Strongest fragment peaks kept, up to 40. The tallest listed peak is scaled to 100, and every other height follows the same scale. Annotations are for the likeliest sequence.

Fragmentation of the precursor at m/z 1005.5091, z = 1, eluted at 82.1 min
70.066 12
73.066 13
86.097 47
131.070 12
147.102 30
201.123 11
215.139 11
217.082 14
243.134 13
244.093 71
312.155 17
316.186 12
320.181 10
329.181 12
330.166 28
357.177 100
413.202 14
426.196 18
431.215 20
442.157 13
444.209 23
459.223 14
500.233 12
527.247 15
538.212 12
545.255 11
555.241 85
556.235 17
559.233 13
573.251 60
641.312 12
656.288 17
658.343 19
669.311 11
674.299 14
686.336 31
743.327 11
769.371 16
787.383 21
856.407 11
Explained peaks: 320.181 is y3 +TSI | 244.093 is b2 +NE | 357.177 is b3 +I | 444.209 is b4 +S | 573.251 is b5 +E | 686.336 is b6 +I | 787.383 is b7 +T | 201.123 is y2-H2O | 426.196 is b4-H2O | 555.241 is b5-H2O | 669.311 is b6-NH3 | 769.371 is b7-H2O | 856.407 is b8-H2O | 329.181 is a3 | 545.255 is a5 | 658.343 is a6 | 215.139 is internal IT | 217.082 is internal SE | 243.134 is internal EI | 312.155 is internal EIS-H2O | 330.166 is internal EIS | 431.215 is internal SEIT | 86.097 is Imm-L/I
Sequences that fit:
- NEISEITSI (prob. 0.98)
Chemical formula: C42H72N10O18
Theoretical neutral mass: 1004.5026 Da
Error: -0.8 ppm
Backbone bonds with an ion: 6 of 8
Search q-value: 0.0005
Protein: Histone acetyltransferase KAT5 (KAT5, Q92993)
Position in protein: 442-450
Species: Homo sapiens
Order not fixed by the main ion series: N1-E2, S8-I9

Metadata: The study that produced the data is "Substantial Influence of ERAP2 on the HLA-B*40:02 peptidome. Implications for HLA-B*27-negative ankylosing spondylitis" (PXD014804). The sample material stems from Homo sapiens. Sample conditions: strain: HMy2.C1R transfected with HLA-B*40:02; material: B lymphoblastoid cells; extract: HLA class I-bound peptides (W6/32 immunoaffinity, acid elution). Sample preparation did not include digestion with a protease. Acquisition details: instrument Q Exactive, fragmentation HCD.